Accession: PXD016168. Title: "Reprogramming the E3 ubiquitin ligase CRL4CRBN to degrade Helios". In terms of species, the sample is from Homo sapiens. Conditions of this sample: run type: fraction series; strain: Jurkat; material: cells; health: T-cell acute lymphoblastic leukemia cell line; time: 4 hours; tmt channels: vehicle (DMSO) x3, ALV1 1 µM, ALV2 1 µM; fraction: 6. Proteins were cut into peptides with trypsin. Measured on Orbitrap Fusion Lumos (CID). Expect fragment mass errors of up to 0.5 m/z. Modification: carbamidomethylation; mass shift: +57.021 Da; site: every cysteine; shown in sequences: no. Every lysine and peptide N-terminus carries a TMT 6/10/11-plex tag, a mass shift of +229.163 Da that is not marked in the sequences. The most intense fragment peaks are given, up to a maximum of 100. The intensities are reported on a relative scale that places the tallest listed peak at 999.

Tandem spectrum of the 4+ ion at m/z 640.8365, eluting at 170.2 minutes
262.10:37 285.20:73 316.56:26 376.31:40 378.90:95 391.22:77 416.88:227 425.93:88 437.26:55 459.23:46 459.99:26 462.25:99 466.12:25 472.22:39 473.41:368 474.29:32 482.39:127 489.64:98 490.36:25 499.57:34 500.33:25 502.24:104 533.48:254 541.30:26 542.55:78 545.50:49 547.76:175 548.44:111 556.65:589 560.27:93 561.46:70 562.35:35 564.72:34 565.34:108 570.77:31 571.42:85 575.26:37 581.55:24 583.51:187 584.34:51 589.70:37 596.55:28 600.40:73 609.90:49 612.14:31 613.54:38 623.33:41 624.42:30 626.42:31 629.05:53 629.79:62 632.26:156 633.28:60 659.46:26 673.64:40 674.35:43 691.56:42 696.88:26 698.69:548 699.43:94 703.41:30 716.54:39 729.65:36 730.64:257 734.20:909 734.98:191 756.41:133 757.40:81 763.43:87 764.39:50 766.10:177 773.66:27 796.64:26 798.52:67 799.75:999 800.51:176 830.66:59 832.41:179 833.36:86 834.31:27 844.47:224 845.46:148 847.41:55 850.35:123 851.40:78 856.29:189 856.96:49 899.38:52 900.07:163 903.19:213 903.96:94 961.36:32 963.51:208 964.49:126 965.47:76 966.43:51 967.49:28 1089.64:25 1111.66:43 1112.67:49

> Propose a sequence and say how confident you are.
ELCMSLMAICRPLPVTFHR, 0.99

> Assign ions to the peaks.
378.90 (y6 2+), 459.23 (y3), 472.22 (b2), 489.64 (y12 3+), 533.48 (y13 3+), 560.27 (y4), 632.26 (b3), 633.28 (b3 isotope), 659.46 (y5), 698.69 (y11 2+), 734.20 (y12 2+), 756.41 (y6), 757.40 (y6 isotope), 763.43 (b4), 764.39 (b4 isotope), 799.75 (y13 2+), 832.41 (b5-H2O), 833.36 (b5-H2O isotope), 850.35 (b5), 856.29 (y14 2+), 903.19 (b13 2+), 963.51 (b6), 964.49 (b6 isotope)

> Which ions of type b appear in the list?
b2, b3, b4, b5, b6 and b13.

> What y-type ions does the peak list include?
y3, y4, y5, y6, y11, y12, y13 and y14.

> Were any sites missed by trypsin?
Zero.

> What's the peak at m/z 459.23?
Identity of m/z 459.23: y3 - the last 3 residues (FHR), charge 1+.